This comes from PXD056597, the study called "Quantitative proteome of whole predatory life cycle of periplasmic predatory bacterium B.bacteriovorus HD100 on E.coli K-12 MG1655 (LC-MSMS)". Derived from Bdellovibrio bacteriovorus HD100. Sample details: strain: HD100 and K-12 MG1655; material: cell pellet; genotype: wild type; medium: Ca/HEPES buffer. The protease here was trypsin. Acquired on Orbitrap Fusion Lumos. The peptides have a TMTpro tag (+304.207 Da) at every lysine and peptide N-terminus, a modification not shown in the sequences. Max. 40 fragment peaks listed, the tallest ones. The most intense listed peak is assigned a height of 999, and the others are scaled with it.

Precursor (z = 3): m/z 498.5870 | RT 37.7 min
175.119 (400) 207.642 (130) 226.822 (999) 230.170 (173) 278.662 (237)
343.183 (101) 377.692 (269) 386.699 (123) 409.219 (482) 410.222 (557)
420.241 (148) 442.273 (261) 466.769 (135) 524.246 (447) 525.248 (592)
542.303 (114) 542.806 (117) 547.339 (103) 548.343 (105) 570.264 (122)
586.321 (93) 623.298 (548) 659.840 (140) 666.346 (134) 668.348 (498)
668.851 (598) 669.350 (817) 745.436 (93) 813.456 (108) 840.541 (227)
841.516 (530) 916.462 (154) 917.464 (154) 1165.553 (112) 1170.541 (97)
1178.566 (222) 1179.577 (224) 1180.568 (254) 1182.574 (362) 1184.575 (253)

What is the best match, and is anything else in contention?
{"HNESVPGYMR": "99%"}

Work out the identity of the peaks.
175.12 [y1] | 623.30 [y5] | 442.27 [b1] | 278.66 [b2²⁺] | 343.18 [b3²⁺] | 386.70 [b4²⁺] | 377.69 [b4-H2O²⁺]

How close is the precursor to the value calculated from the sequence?
By calculation the m/z is 498.5879, which means an error of -1.7 ppm.

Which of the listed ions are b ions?
b1, b2, b3 and b4.

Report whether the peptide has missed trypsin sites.
None.

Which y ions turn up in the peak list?
y1 and y5.